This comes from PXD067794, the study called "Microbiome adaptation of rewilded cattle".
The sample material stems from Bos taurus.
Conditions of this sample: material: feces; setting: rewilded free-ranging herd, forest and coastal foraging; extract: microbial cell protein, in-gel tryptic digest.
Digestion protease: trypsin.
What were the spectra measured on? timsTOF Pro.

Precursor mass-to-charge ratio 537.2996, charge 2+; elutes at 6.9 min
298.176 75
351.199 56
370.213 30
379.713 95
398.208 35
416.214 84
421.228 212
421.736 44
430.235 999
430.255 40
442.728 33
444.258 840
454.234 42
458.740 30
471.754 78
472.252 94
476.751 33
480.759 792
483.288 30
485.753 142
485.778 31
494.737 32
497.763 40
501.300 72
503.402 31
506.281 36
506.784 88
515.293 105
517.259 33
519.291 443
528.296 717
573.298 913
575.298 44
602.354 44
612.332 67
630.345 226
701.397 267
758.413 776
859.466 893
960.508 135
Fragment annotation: y8 2+ 430.24, y5 573.30, y8 859.47, y4 444.26, y9 2+ 480.76, y7 758.41, precursor-H2O 2+ 528.30, y6 701.40, b6 630.35, y8-H2O 2+ 421.23, y9 960.51, y7 2+ 379.71, y9-NH3 2+ 472.25, TGKE internal 416.21, y9-H2O 2+ 471.75, b3-H2O 298.18, b5 501.30, b6-H2O 612.33, y6 2+ 351.20, a6 602.35, b5-H2O 483.29
Matches:
  LTTGKEPATR - high
Molecular formula: C45H80N14O16
Theoretical neutral mass: 1072.5877 Da
Mass error: -2.8 ppm
Matched intensity: 85%
Species: Bos taurus